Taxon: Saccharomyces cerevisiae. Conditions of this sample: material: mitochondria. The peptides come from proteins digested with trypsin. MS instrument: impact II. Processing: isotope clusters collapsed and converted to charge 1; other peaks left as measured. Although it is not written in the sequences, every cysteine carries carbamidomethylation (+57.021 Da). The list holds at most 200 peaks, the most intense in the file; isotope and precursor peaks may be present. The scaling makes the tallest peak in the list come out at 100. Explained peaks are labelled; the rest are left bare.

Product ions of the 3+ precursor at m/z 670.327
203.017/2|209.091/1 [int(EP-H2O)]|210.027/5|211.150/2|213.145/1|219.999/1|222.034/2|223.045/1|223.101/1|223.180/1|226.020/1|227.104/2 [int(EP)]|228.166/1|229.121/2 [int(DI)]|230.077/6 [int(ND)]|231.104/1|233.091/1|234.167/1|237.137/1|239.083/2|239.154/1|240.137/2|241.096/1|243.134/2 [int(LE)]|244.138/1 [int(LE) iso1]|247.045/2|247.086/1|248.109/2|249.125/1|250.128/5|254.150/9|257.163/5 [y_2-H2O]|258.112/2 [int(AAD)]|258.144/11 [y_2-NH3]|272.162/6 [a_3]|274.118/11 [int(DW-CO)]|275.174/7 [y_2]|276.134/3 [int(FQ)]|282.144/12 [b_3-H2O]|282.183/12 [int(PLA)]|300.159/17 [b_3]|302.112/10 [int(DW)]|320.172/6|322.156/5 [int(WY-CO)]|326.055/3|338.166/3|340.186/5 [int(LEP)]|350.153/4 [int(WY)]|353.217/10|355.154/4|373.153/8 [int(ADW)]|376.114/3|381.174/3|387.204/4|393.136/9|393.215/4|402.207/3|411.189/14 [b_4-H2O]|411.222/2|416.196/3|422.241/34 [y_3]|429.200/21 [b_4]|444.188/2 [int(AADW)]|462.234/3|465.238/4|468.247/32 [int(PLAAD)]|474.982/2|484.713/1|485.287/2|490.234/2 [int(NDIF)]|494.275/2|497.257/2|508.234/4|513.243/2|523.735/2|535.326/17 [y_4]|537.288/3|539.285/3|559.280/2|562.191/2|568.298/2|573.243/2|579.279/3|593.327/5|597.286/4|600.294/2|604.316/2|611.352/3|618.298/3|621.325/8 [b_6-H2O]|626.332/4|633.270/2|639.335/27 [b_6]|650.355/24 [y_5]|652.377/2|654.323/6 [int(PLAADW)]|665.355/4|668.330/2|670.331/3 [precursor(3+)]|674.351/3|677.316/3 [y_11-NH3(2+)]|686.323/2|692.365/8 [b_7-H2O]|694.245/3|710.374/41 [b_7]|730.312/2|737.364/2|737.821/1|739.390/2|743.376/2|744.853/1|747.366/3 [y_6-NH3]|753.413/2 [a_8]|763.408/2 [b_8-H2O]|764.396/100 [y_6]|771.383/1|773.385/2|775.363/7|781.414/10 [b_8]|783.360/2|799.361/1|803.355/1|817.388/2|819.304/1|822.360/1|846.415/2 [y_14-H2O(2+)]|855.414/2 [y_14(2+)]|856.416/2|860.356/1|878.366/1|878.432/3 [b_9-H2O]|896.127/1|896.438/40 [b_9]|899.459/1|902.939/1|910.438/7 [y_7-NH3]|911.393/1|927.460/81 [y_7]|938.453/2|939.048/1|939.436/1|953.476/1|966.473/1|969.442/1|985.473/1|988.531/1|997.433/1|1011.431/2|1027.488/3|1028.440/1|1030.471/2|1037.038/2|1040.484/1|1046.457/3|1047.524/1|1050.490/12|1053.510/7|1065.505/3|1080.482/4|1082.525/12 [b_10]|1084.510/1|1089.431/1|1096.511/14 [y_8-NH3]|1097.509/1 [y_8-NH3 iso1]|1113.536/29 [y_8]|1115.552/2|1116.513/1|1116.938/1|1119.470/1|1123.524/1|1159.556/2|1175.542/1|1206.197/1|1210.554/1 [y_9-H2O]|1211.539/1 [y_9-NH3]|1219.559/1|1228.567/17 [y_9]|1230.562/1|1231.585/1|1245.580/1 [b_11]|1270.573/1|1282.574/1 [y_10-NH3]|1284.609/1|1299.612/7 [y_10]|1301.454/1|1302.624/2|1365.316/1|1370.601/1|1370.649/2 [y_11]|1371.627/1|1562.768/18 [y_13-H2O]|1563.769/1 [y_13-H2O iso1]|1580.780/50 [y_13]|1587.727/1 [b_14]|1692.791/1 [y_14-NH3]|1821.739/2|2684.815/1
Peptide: EGLEPLAADWYNDIFQK (99%)
Modifications: none
Theoretical neutral mass: 2007.9578 Da
Matched intensity: 73%
Bonds covered: 12 of 16
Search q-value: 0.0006
From protein: Lon protease homolog, mitochondrial (PIM1, P36775)
Position in protein: 1089-1105
Taxon: Saccharomyces cerevisiae
Neutral mass: 2007.959 Da